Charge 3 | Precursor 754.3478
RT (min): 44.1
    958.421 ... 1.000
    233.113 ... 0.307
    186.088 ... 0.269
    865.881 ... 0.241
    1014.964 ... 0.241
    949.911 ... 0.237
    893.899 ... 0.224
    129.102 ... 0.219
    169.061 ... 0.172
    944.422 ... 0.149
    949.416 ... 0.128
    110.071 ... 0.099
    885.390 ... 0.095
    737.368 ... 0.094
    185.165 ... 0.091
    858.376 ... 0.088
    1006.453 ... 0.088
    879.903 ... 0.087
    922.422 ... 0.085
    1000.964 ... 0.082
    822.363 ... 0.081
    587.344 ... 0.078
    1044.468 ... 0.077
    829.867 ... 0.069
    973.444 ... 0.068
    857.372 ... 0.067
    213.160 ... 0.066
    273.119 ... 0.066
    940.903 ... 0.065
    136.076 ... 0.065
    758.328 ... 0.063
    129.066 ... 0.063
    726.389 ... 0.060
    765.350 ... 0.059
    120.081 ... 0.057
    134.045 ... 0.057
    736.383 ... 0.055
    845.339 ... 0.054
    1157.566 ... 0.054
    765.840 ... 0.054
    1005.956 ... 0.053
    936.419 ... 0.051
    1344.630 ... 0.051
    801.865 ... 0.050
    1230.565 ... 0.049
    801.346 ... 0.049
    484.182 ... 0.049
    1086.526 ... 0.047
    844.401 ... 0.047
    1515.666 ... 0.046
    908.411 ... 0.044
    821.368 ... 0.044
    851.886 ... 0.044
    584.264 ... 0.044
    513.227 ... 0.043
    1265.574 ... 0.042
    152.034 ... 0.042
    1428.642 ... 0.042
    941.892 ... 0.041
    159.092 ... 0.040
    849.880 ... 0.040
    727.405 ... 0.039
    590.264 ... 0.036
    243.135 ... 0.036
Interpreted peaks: 958.42 -> b19^2 | 233.11 -> y2 | 186.09 -> b2 | 1014.96 -> b20^2 | 949.91 -> b19-NH3^2 | 893.90 -> b18^2 | 169.06 -> b2-NH3 | 949.42 -> b19-H2O^2 | 110.07 -> immonium H | 885.39 -> b18-NH3^2 | 185.17 -> int(LV-CO) | 858.38 -> b17^2 | 1006.45 -> b20-NH3^2 | 922.42 -> y17-NH3^2 | 829.87 -> b16^2 | 213.16 -> int(LV) | 273.12 -> b3 | 136.08 -> immonium Y | 129.07 -> int(GA) | 765.35 -> b15^2 | 134.05 -> y1 | 1005.96 -> b20-H2O^2 | 1265.57 -> b13 | 1428.64 -> b14 | 159.09 -> immonium W | 243.14 -> int(EL)
Ranked matches:
1. GQSGAGNNWAKGHYTEGAELVD 0.99
Monoisotopic mass: 2260.0145 Da; Error: +3.1 ppm; Backbone bonds with an ion: 11 of 21; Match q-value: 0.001; Measured neutral mass: 2260.022 Da

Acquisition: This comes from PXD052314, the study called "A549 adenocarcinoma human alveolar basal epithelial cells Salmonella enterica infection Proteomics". Species in the dataset: Escherichia coli and Homo sapiens. Sample conditions: strain: A549; material: cells. Note that the peptides were measured with no protease digestion. Spectra were acquired by HCD fragmentation; the instrument was Orbitrap Exploris 480.